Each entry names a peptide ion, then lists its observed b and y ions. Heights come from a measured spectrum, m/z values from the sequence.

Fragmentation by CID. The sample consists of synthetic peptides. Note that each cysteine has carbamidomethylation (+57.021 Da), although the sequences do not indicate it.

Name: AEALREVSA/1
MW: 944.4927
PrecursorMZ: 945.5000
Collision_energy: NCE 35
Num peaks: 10
272.12 1 b3
385.21 2 b4
541.31 15 b5
561.30 3 y5
670.35 13 b6
674.38 6 y6
745.42 100 y7
769.42 8 b7
856.45 14 b8
874.46 37 y8

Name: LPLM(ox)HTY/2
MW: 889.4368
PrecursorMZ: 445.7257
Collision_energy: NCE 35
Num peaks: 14
182.08 13 y1
211.14 6 b2
283.13 15 y2
284.12 2 y4^2+
324.23 3 b3
340.66 10 y5^2+
355.19 23 b6^2+
389.18 100 y6^2+
420.19 4 y3
567.22 5 y4
608.32 15 b5
680.31 17 y5
709.37 16 b6
777.36 36 y6

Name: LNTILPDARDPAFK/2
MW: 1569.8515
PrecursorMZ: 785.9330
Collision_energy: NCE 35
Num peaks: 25
294.18 7 y2
329.18 6 b3
365.22 2 y3
442.27 5 b4
462.27 62 y4
508.76 5 y9^2+
555.35 6 b5
565.30 4 y10^2+
577.30 1 y5
621.85 2 y11^2+
672.37 4 y12^2+
712.88 1 b13^2+
729.39 3 y13^2+
733.40 2 y6
767.43 4 b7
804.44 22 y7
919.46 2 y8
994.57 2 b9
1016.52 63 y9
1109.59 100 b10
1129.60 17 y10
1242.68 3 y11
1277.68 5 b12
1343.73 2 y12
1424.75 5 b13

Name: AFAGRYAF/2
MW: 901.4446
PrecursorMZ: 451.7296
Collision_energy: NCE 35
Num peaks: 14
166.09 14 y1
219.11 36 b2
237.12 2 y2
290.15 10 b3
342.68 10 y6^2+
369.19 12 b7^2+
400.19 2 y3
416.21 7 y7^2+
503.27 3 b5
556.29 1 y4
613.31 26 y5
666.34 4 b6
684.35 100 y6
737.37 30 b7

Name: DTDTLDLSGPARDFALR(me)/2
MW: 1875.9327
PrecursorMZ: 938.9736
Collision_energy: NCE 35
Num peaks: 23
433.16 1 b4
480.27 1 y8^2+
508.79 2 y9^2+
520.32 27 y4
552.30 3 y10^2+
608.84 100 y11^2+
635.35 4 y5
661.27 2 b6
666.36 4 y12^2+
722.90 2 y13^2+
773.42 91 y14^2+
830.94 5 y15^2+
844.91 1 b16^2+
861.38 1 b8
881.46 95 y16^2+
918.41 1 b9
1086.49 9 b11
1242.60 5 b12
1357.62 34 b13
1504.69 2 b14
1575.73 2 b15
1660.87 2 y15
1688.81 9 b16

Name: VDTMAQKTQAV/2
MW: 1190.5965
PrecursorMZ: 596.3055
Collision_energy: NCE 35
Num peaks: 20
189.12 10 y2
316.15 19 b3
317.18 5 y3
418.23 8 y4
438.22 5 b8^2+
438.73 1 y8^2+
447.19 12 b4
489.26 1 y9^2+
502.25 29 b9^2+
518.23 20 b5
537.77 100 b10^2+
546.32 60 y5
646.29 22 b6
674.38 34 y6
745.42 32 y7
774.38 12 b7
875.43 16 b8
876.46 16 y8
1003.49 43 b9
1074.52 4 b10

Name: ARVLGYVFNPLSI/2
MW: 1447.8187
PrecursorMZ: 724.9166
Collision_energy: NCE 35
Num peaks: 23
219.13 4 y2
228.15 1 b2
327.21 3 b3
429.27 31 y4
440.30 3 b4
453.76 2 b8^2+
497.32 6 b5
510.78 5 b9^2+
543.31 12 y5
559.31 19 b10^2+
615.85 37 b11^2+
659.37 100 b12^2+
660.38 35 b6
689.40 18 y12^2+
690.38 14 y6
759.45 17 b7
789.45 13 y7
906.52 18 b8
952.51 2 y8
1009.54 2 y9
1020.56 63 b9
1221.69 1 y11
1230.70 17 b11

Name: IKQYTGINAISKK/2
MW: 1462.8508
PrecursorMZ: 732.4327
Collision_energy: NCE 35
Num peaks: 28
242.19 15 b2
275.21 4 y2
362.24 18 y3
370.24 27 b3
402.73 2 b7^2+
466.28 1 y9^2+
475.32 7 y4
533.31 12 b4
546.36 10 y5
547.81 4 y10^2+
595.33 2 b11^2+
611.84 49 y11^2+
634.36 12 b5
659.38 17 b12^2+
660.40 32 y6
675.89 83 y12^2+
691.38 10 b6
773.49 11 y7
804.46 15 b7
830.51 64 y8
918.50 7 b8
931.56 83 y9
989.54 11 b9
1094.62 100 y10
1102.63 37 b10
1189.66 14 b11
1222.68 88 y11
1317.75 15 b12

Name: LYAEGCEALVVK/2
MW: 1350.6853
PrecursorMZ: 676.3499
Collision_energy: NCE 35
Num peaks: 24
246.18 10 y2
277.15 28 b2
345.25 13 y3
348.19 13 b3
438.24 5 y8^2+
458.33 12 y4
477.23 16 b4
502.76 6 y9^2+
529.37 16 y5
534.26 4 b5
538.28 44 y10^2+
619.81 25 y11^2+
658.41 80 y6
694.29 3 b6
818.44 19 y7
823.33 7 b7
875.47 83 y8
894.37 11 b8
1004.51 47 y9
1007.45 15 b9
1075.55 100 y10
1106.52 25 b10
1205.59 23 b11
1238.61 3 y11

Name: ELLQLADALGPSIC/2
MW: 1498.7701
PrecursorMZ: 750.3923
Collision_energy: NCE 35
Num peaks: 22
243.13 3 b2
292.13 4 y2
356.22 3 b3
379.16 1 y3
476.22 17 y4
484.28 5 b4
533.24 98 y5
597.36 11 b5
646.32 21 y6
668.40 38 b6
717.36 21 y7
783.42 17 b7
832.39 45 y8
854.46 15 b8
903.42 16 y9
967.55 100 b9
1016.51 11 y10
1024.57 16 b10
1144.57 8 y11
1208.65 2 b12
1257.65 2 y12
1321.74 14 b13

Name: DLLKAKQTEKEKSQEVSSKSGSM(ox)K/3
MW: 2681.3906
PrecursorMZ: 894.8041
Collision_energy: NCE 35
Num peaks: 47
294.15 2 y2
327.17 4 y6^2+
342.20 15 b3
438.20 4 y4
470.30 8 b4
525.23 25 y5
541.33 21 b5
578.34 4 b10^2+
635.80 8 y12^2+
642.86 25 b11^2+
653.33 21 y6
669.43 13 b6
699.85 8 y13^2+
706.91 75 b12^2+
740.36 13 y7
750.43 21 b13^2+
764.37 13 y14^2+
797.49 23 b7
814.45 34 b14^2+
827.39 83 y8
828.42 42 y15^2+
878.98 91 b15^2+
898.54 4 b8
926.46 51 y9
928.51 100 b16^2+
943.46 11 y17^2+
972.03 25 b17^2+
1007.49 15 y18^2+
1015.54 30 b18^2+
1027.58 21 b9
1055.50 42 y10
1071.54 72 y19^2+
1079.59 68 b19^2+
1107.06 96 y20^2+
1123.11 4 b20^2+
1151.62 15 b21^2+
1155.67 26 b10
1171.10 9 y21^2+
1183.56 17 y11
1195.13 15 b22^2+
1227.65 17 y22^2+
1268.65 4 b23^2+
1270.59 38 y12
1284.72 15 b11
1398.69 4 y13
1412.81 6 b12
1627.90 2 b14

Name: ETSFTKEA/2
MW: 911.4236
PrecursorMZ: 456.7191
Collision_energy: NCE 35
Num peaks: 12
219.10 9 y2
231.10 7 b2
341.67 11 y6^2+
347.19 48 y3
392.20 9 y7^2+
412.20 39 b7^2+
448.24 100 y4
566.25 4 b5
595.31 7 y5
682.34 18 y6
694.34 4 b6
823.38 5 b7